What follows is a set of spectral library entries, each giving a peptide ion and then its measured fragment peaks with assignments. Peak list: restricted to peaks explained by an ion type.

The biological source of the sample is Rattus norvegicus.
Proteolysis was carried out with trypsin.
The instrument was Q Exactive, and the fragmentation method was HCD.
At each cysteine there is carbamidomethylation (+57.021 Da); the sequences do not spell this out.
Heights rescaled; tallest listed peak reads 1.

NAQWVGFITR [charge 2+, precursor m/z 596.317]
878.488,1.00 y7
593.340,0.90 y5
692.405,0.72 y6
314.146,0.67 b3
175.119,0.46 y1
158.093,0.40 a2
1006.546,0.34 y8
186.088,0.33 b2
276.168,0.17 y2
159.092,0.15 Imm-W
200.104,0.13 internal AQ
205.097,0.12 internal GF
389.250,0.11 y3
989.527,0.11 y8-NH3
259.139,0.10 y2-NH3
169.062,0.10 b2-NH3
177.100,0.10 internal GF-CO
Probability: 99%